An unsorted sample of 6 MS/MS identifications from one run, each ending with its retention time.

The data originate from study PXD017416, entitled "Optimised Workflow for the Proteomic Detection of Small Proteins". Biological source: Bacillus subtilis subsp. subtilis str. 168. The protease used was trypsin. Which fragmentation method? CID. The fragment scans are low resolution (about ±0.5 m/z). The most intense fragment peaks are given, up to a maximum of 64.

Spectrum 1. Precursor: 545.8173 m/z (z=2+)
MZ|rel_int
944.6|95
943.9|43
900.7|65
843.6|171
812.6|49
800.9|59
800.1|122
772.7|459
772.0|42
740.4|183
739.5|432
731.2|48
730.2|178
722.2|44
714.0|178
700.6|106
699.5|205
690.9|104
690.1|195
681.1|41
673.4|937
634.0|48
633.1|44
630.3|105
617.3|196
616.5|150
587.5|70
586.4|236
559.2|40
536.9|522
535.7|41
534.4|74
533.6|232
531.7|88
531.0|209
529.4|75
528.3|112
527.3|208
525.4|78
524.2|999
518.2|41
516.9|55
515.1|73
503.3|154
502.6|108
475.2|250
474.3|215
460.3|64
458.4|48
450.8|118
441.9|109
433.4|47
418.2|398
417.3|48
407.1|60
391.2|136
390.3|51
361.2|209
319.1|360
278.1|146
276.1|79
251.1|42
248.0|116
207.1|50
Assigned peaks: y2 at 248.0 | y3 at 361.2 | y4 at 474.3 | y6 at 616.5 | y7 at 673.4 | y8 at 772.7 | y9 at 900.7 | y9++ at 450.8 | b2 at 319.1 | b3 at 418.2 | b4 at 475.2 | b6 at 617.3 | b8 at 843.6 | b9 at 944.6 | a3 at 390.3 | precursor-H2O++ at 536.9
Sequence: [+43.0058]-FQVGAALLTK (good)
Recorded at 120.1 min

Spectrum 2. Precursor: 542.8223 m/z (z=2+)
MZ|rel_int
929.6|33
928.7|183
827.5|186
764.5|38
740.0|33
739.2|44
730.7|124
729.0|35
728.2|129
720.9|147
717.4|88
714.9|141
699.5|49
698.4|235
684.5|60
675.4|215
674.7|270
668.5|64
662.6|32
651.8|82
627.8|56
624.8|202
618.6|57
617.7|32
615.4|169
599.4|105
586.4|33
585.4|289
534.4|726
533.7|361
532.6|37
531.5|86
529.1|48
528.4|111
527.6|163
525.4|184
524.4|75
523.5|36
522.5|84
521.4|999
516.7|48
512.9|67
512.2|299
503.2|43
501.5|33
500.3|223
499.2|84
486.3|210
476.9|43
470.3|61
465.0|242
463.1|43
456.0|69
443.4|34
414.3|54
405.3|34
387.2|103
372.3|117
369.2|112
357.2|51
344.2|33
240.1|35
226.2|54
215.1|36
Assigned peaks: y3 at 372.3 | y4 at 486.3 | y5 at 585.4 | y6 at 698.4 | y7 at 827.5 | y7++ at 414.3 | y8 at 928.7 | y8++ at 465.0 | b3 at 387.2 | b4 at 500.3 | b5 at 599.4 | b2-H2O at 240.1 | b3-H2O at 369.2 | precursor-H2O++ at 533.7 | b4 isotope at 501.5 | y5 isotope at 586.4 | y6 isotope at 699.5 | y8 isotope at 929.6
Sequence: [+43.0058]-LTELVNPKK (good)
Recorded at 81.1 min

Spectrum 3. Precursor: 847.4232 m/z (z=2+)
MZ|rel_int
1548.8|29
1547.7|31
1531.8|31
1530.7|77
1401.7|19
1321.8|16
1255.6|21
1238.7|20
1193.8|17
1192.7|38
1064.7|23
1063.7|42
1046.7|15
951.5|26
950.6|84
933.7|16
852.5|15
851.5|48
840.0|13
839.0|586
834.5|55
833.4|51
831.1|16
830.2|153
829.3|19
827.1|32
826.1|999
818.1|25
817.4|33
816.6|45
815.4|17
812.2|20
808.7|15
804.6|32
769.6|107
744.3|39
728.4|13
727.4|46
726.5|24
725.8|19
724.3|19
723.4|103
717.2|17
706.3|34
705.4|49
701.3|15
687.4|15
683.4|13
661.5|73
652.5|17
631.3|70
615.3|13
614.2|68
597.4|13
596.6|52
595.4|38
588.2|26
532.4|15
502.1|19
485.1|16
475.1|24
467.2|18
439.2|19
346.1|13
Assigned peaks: y3 at 439.2 | y4 at 595.4 | y5 at 723.4 | y6 at 851.5 | y7 at 950.6 | y8 at 1063.7 | y9 at 1192.7 | y10++ at 661.5 | y12++ at 769.6 | b5 at 631.3 | b6 at 744.3 | b10 at 1255.6 | b12 at 1547.7 | y5-H2O at 705.4 | y6-H2O at 833.4 | y6-NH3 at 834.5 | b5-NH3 at 614.2 | b6-NH3 at 727.4 | b12-NH3 at 1530.7 | b5-NH3 isotope at 615.3 | y5 isotope at 724.3 | b6-NH3 isotope at 728.4 | y6 isotope at 852.5 | y7 isotope at 951.5 | y8 isotope at 1064.7 | y9 isotope at 1193.8 | b12-NH3 isotope at 1531.8 | b12 isotope at 1548.8
Sequence: [+43.0058]-LSEEELVQQRYEK (good)
Recorded at 74.5 min

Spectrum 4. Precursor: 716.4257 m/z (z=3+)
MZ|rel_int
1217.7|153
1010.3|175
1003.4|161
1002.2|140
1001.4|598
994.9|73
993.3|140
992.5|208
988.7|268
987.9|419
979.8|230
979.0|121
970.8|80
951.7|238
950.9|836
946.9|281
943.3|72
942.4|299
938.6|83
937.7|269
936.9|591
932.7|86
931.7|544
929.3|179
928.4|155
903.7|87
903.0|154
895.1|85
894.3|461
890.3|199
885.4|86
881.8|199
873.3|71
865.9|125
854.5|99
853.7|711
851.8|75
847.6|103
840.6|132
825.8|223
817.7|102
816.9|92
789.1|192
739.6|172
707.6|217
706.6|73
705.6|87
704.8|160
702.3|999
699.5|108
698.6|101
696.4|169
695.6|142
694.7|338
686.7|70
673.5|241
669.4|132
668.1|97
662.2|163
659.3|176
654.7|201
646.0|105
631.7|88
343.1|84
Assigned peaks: y8 at 840.6 | y13++ at 662.2 | y16++ at 825.8 | y17++ at 890.3 | y18++ at 946.9 | y18+++ at 631.7 | y19++ at 1003.4 | b6 at 669.4 | b12++ at 654.7 | b16++ at 865.9 | b17++ at 894.3 | b18++ at 950.9 | b19++ at 1001.4
Sequence: [+43.0058]-VLLEGNRPATGRPVLLGITK (good)
Recorded at 98.2 min

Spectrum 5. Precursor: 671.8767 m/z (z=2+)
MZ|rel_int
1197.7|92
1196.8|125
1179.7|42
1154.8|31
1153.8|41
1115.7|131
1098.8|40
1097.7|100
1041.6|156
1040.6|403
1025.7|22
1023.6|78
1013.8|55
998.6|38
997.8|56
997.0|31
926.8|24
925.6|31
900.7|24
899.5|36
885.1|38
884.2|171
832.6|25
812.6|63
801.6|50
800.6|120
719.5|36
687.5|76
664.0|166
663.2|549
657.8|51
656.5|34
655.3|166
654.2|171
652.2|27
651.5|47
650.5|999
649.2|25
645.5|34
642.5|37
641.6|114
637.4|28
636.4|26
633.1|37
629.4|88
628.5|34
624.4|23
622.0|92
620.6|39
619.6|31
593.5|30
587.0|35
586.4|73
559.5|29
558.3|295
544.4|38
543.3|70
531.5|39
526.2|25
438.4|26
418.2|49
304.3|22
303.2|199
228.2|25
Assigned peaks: y3 at 303.2 | y4 at 418.2 | y5 at 531.5 | y6 at 687.5 | y7 at 800.6 | y8 at 899.5 | y9 at 1013.8 | y10++ at 558.3 | y11++ at 586.4 | y12++ at 622.0 | b6 at 543.3 | b8 at 812.6 | b9 at 925.6 | b10 at 1040.6 | b11 at 1097.7 | b12 at 1196.8 | y2-H2O at 228.2 | y11-H2O at 1153.8 | b6-NH3 at 526.2 | b10-NH3 at 1023.6 | b12-NH3 at 1179.7 | precursor-H2O++ at 663.2 | y7 isotope at 801.6 | y8 isotope at 900.7 | b9 isotope at 926.8 | b10 isotope at 1041.6 | b11 isotope at 1098.8 | b12 isotope at 1197.7
Sequence: [+43.0058]-GAGTNVIRIDGVK (good)
Recorded at 70.0 min

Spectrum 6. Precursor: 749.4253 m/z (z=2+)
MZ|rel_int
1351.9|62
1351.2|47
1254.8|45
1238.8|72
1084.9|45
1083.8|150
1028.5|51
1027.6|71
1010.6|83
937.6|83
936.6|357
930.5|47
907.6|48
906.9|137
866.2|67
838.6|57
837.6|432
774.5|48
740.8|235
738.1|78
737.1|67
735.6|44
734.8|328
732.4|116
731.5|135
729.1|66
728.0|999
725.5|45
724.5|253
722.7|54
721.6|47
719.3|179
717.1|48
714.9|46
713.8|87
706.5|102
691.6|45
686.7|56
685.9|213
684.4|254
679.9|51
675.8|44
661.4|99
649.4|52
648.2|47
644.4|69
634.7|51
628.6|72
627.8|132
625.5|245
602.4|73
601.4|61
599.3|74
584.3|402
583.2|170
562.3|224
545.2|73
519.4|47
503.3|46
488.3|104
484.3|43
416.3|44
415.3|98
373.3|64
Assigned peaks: y3 at 373.3 | y4 at 488.3 | y5 at 625.5 | y6 at 724.5 | y7 at 837.6 | y8 at 936.6 | y9 at 1083.8 | y11 at 1254.8 | y12++ at 684.4 | b4 at 415.3 | b5 at 562.3 | b6 at 661.4 | b7 at 774.5 | b9 at 1010.6 | b11 at 1238.8 | b12 at 1351.9 | y6-H2O at 706.5 | b5-NH3 at 545.2 | b6-NH3 at 644.4 | precursor-H2O++ at 740.8 | y6 isotope at 725.5 | y7 isotope at 838.6 | y8 isotope at 937.6 | y9 isotope at 1084.9
Sequence: [+43.0058]-SLGNFVLVHDIIK (good)
Recorded at 129.6 min